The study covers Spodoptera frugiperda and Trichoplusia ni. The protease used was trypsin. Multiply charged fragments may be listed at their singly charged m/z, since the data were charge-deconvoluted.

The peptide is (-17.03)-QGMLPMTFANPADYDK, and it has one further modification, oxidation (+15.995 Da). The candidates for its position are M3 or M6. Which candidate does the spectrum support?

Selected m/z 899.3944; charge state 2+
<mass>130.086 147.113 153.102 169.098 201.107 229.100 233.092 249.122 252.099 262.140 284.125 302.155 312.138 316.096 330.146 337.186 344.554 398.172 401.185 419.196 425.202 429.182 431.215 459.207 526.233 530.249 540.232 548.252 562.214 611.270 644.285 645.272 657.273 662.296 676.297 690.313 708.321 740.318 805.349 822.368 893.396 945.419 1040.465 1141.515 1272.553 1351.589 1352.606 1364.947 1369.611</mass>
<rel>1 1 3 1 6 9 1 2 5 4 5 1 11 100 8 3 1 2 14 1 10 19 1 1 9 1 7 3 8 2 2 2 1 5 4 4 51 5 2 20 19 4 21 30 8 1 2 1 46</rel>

Compatible with b3 at 316.096, b4 at 429.182 and y12 at 1369.611: M3. Not compatible: M6. The peptide is (-17.03)-QGM(+15.99)LPMTFANPADYDK; the site is M3.

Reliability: very strong, 99%
Fragment annotation: y1-17 = 130.086, y1 = 147.113, internal PA = 169.098, internal PM-28 = 201.107, internal PM = 229.100, internal TF = 249.122, b3-64 = 252.099, y2 = 262.140, internal PAD = 284.125, internal PMT-18 = 312.138, b3 = 316.096, internal PMT = 330.146, a4 = 401.185, y3 = 425.202, b4 = 429.182, b5 = 526.233, y4 = 540.232, internal PMTFA = 548.252, internal PADYD = 562.214, y5 = 611.270, b6 = 657.273, internal PMTFAN = 662.296, y12-18^2 = 676.297, y6-18 = 690.313, y6 = 708.321, b7-18 = 740.318, y7-17 = 805.349, y7 = 822.368, y8 = 893.396, y9 = 1040.465, y10 = 1141.515, y11 = 1272.553, y12-18 = 1351.589, y12 = 1369.611